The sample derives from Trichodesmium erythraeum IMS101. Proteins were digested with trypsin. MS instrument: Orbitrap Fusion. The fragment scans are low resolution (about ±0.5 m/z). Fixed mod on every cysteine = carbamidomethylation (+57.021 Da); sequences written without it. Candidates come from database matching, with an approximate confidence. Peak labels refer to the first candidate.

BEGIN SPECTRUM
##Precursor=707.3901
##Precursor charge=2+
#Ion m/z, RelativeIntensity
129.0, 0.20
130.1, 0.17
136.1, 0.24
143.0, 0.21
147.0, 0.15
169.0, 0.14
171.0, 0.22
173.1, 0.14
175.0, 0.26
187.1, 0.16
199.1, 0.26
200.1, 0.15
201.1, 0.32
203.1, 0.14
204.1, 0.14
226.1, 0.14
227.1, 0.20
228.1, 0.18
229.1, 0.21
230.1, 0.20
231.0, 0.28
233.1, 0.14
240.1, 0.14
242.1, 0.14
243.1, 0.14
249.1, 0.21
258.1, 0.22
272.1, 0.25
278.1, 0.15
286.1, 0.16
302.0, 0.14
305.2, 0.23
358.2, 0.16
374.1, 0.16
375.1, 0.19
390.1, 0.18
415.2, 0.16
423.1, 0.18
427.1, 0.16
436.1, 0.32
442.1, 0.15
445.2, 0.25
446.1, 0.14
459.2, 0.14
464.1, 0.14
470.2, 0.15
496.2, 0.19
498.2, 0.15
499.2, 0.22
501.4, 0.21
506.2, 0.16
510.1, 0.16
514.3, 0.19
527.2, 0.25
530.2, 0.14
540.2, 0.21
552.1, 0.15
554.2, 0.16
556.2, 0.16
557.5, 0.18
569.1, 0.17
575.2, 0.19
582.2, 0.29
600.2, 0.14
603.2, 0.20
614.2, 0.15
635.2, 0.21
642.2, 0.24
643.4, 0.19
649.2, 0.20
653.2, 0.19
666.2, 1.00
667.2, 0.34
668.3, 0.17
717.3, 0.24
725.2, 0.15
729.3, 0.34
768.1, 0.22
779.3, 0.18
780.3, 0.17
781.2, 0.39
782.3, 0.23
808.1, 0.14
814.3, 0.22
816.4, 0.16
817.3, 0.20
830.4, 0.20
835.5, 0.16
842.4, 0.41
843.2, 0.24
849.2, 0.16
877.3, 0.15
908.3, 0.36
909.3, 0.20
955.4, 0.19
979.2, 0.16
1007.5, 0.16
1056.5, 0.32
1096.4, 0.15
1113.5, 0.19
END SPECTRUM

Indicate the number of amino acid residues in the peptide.
Its length is 12 residues.

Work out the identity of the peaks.
147.0 [y1+], 445.2 [y4+], 582.2 [y5+], 729.3 [y6+], 842.4 [y7+], 955.4 [y8+], 1056.5 [y9+], 229.1 [b2+], 358.2 [b3+], 459.2 [b4+], 129.0 [y1-H2O+], 427.1 [y4-H2O+], 554.2 [b5-H2O+], 814.3 [b7-H2O+], 201.1 [a2+], 843.2 [y7+ isotope]

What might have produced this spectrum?
IDETIIFHGLQK
Certainty: 0.99
Lower-ranked matches: none in contention